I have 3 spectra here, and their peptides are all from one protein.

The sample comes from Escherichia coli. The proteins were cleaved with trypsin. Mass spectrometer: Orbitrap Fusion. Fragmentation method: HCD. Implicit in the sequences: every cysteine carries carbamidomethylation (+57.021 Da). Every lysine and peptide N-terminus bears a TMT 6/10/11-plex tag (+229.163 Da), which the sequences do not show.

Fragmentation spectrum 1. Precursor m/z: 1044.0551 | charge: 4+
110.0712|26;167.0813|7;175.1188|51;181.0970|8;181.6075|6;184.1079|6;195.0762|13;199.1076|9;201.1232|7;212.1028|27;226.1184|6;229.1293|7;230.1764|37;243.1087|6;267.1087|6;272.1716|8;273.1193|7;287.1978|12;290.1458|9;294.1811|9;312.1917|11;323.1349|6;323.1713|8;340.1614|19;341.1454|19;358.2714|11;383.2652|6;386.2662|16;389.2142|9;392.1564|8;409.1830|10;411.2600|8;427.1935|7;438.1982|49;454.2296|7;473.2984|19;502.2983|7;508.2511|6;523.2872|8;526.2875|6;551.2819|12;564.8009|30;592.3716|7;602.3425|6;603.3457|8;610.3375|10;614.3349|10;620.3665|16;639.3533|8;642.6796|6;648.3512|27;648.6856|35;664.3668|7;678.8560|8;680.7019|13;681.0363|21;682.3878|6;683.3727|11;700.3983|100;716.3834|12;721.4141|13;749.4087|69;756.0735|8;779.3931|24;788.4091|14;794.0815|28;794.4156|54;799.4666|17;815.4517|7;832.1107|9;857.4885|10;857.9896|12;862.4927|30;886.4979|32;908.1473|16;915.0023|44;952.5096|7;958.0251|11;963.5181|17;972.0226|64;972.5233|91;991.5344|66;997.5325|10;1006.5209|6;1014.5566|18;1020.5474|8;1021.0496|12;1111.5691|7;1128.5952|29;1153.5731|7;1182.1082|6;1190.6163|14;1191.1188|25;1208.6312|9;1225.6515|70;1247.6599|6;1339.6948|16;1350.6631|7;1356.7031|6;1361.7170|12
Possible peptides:
#1 GVSFEIEHVEKDNPPQDLIDLNPNQSVPTLVDR (prob. 0.99)
Ions assigned:
| m/z | ion |
|---|---|
| 175.1188 | y(1) |
| 290.1458 | y(2) |
| 389.2142 | y(3) |
| 502.2983 | y(4) |
| 603.3457 | y(5) |
| 700.3983 | y(6) |
| 799.4666 | y(7) |
| 886.4979 | y(8) |
| 1014.5566 | y(9) |
| 1225.6515 | y(11) |
| 1339.6948 | y(12) |
| 386.2662 | b(2) |
| 473.2984 | b(3) |
| 620.3665 | b(4) |
| 749.4087 | b(5) |
| 862.4927 | b(6) |
| 991.5344 | b(7) |
| 1128.5952 | b(8) |
| 564.8009 | b(8)^2 |
| 614.3349 | b(9)^2 |
| 1356.7031 | b(10) |
| 678.8560 | b(10)^2 |
| 857.4885 | b(11)^2 |
| 915.0023 | b(12)^2 |
| 610.3375 | b(12)^3 |
| 972.0226 | b(13)^2 |
| 648.3512 | b(13)^3 |
| 1020.5474 | b(14)^2 |
| 680.7019 | b(14)^3 |
| 1190.6163 | b(17)^2 |
| 794.0815 | b(17)^3 |
| 273.1193 | y(2)-17 |
| 682.3878 | y(6)-18 |
| 683.3727 | y(6)-17 |
| 997.5325 | y(9)-17 |
| 1111.5691 | y(10)-17 |
| 1208.6312 | y(11)-17 |
| 602.3425 | b(4)-18 |
| 963.5181 | b(13)-17^2 |
| 1182.1082 | b(17)-17^2 |
| 358.2714 | a(2) |
| 592.3716 | a(4) |
| 721.4141 | a(5) |
| 181.0970 | int PT-18 |
| 184.1079 | int NP-28 |
| 199.1076 | int PT |
| 212.1028 | int NP |
| 226.1184 | int PQ |
| 243.1087 | int NQ |
| 267.1087 | int EH |
| 294.1811 | int PTL-18 |
| 312.1917 | int PTL |
| 323.1713 | int PPQ |
| 340.1614 | int PNQ |
| 341.1454 | int PQD |
| 411.2600 | int VPTL |
| 427.1935 | int PNQS |
| 438.1982 | int PPQD |
| 454.2296 | int PQDL |
| 526.2875 | int PTLVD |
| 551.2819 | int PPQDL |
| 664.3668 | int PPQDLI |
| 716.3834 | int EKDN |
| 110.0712 | H immonium |
| 648.6856 | b(13)^3 13C |
| 681.0363 | b(14)^3 13C |
| 794.4156 | b(17)^3 13C |
| 857.9896 | b(11)^2 13C |
| 972.5233 | b(13)^2 13C |
| 1021.0496 | b(14)^2 13C |
| 1191.1188 | b(17)^2 13C |

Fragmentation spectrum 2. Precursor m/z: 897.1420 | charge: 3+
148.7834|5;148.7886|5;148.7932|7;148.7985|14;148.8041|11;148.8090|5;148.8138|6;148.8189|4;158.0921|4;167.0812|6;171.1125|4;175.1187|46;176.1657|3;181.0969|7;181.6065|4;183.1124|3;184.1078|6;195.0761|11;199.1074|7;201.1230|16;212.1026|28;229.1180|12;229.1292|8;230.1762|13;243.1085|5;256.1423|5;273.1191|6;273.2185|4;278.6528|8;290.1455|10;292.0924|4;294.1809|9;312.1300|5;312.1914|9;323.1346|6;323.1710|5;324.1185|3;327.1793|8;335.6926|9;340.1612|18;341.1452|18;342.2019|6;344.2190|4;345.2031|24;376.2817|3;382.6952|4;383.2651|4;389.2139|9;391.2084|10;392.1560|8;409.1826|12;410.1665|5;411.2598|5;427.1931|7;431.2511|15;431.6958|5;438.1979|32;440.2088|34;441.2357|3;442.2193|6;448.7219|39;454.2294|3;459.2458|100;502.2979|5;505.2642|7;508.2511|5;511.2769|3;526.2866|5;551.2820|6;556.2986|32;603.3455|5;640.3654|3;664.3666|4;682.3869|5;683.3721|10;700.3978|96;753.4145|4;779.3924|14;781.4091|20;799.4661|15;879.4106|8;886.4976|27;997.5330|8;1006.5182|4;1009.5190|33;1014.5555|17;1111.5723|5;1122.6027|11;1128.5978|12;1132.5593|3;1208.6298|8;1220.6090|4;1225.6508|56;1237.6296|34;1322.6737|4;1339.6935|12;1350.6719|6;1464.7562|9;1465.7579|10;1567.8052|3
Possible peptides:
#1 DNPPQDLIDLNPNQSVPTLVDR (prob. 0.99)
Ions assigned:
| m/z | ion |
|---|---|
| 175.1187 | y(1) |
| 290.1455 | y(2) |
| 389.2139 | y(3) |
| 502.2979 | y(4) |
| 603.3455 | y(5) |
| 700.3978 | y(6) |
| 799.4661 | y(7) |
| 886.4976 | y(8) |
| 1014.5555 | y(9) |
| 1128.5978 | y(10) |
| 1225.6508 | y(11) |
| 1339.6935 | y(12) |
| 1567.8052 | y(14) |
| 781.4091 | b(5) |
| 1009.5190 | b(7) |
| 1122.6027 | b(8) |
| 1237.6296 | b(9) |
| 1464.7562 | b(11) |
| 158.0921 | y(1)-17 |
| 273.1191 | y(2)-17 |
| 682.3869 | y(6)-18 |
| 683.3721 | y(6)-17 |
| 997.5330 | y(9)-17 |
| 1111.5723 | y(10)-17 |
| 1208.6298 | y(11)-17 |
| 1322.6737 | y(12)-17 |
| 879.4106 | b(6)-17 |
| 1220.6090 | b(9)-17 |
| 171.1125 | int PT-28 |
| 181.0969 | int PT-18 |
| 184.1078 | int NP-28 |
| 199.1074 | int PT |
| 201.1230 | int DL-28 |
| 212.1026 | int NP |
| 229.1180 | int DL |
| 243.1085 | int NQ |
| 294.1809 | int PTL-18 |
| 312.1914 | int PTL |
| 323.1710 | int PPQ |
| 340.1612 | int PNQ |
| 341.1452 | int PQD |
| 342.2019 | int DLI |
| 411.2598 | int VPTL |
| 427.1931 | int PNQS |
| 438.1979 | int PPQD |
| 454.2294 | int PQDL |
| 526.2866 | int PTLVD |
| 551.2820 | int PPQDL |
| 664.3666 | int PPQDLI |
| 1465.7579 | b(11) 13C |

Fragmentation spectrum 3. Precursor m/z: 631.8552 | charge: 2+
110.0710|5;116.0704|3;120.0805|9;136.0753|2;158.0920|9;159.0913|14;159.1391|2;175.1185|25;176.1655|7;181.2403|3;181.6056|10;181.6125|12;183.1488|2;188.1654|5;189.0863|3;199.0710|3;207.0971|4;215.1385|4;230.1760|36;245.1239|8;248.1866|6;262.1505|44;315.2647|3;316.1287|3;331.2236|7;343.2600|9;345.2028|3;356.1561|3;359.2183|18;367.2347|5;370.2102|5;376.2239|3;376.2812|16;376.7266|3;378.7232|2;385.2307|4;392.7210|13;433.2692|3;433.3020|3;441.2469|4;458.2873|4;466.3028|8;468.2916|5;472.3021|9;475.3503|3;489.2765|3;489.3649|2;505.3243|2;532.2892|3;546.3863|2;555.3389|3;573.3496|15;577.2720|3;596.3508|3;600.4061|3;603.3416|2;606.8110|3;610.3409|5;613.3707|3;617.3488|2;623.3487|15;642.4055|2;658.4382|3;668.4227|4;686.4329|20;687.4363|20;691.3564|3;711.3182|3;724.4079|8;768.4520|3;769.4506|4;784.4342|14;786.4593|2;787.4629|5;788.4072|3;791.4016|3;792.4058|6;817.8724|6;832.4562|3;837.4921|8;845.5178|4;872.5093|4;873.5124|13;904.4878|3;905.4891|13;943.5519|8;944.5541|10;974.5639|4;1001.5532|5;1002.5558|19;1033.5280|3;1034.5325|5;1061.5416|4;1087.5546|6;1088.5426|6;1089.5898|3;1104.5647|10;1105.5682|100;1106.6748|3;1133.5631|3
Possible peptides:
#1 ELTLWESR (prob. 0.98)
Ions assigned:
| m/z | ion |
|---|---|
| 175.1185 | y(1) |
| 262.1505 | y(2) |
| 577.2720 | y(4) |
| 791.4016 | y(6) |
| 904.4878 | y(7) |
| 359.2183 | b(1) |
| 472.3021 | b(2) |
| 573.3496 | b(3) |
| 686.4329 | b(4) |
| 872.5093 | b(5) |
| 1001.5532 | b(6) |
| 158.0920 | y(1)-17 |
| 245.1239 | y(2)-17 |
| 555.3389 | b(3)-18 |
| 668.4227 | b(4)-18 |
| 331.2236 | a(1) |
| 658.4382 | a(4) |
| 623.3487 | parent-17^2 |
| 159.0913 | W immonium |

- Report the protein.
  Stringent starvation protein A (sspA, P0ACA5).

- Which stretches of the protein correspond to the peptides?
  GVSFEIEHVEKDNPPQDLIDLNPNQSVPTLVDR (33-65), DNPPQDLIDLNPNQSVPTLVDR (44-65), ELTLWESR (66-73).

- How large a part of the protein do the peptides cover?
  Covered residues: 41/212 (19%).